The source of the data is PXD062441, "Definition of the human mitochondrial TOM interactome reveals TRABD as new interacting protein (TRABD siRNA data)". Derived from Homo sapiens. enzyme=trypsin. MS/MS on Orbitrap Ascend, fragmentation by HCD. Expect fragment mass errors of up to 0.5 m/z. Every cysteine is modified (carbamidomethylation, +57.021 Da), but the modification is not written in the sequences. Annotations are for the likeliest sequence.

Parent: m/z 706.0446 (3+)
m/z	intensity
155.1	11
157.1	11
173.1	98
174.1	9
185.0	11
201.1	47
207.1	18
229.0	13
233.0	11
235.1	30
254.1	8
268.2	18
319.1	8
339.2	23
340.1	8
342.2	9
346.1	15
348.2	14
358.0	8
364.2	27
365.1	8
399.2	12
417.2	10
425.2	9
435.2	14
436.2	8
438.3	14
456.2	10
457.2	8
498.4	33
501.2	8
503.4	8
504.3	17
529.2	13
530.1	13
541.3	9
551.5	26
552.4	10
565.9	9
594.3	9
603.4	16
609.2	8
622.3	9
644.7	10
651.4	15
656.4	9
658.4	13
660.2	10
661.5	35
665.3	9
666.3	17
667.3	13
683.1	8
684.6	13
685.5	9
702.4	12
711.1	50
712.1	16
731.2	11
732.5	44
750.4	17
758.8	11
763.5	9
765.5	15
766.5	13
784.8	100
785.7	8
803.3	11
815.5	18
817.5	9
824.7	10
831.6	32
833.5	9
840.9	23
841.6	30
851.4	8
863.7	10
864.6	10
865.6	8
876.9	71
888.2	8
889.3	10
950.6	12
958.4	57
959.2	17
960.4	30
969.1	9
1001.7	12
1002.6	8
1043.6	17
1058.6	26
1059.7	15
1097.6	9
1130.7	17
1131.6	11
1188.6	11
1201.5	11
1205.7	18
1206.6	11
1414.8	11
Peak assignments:
185.0: y(1) +R(+10.01)
498.4: y(4) +SLL
661.5: y(5) +Y
732.5: y(6) +A
831.6: y(7) +V
960.4: y(8) +E
1188.6: y(10) +DI
651.4: y(11)++ +L
1414.8: y(12) +L
702.4: b(6)
815.5: b(7) +L
1043.6: b(9) +LD
342.2: b(3)-H2O
201.1: a(2)
Possible sequences: {"VEMLDNLLDIEVAYSLLR(+10.01)": 0.99}
Elemental formula: C88[13C]6H156N18[15N]4O30S
Calculated mass: 2115.1161 Da
Precursor mass error: -2.0 ppm
Explained intensity: 19%
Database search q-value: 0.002
Protein match: Poly [ADP-ribose] polymerase 1 (PARP1, P09874)
Location: 762-779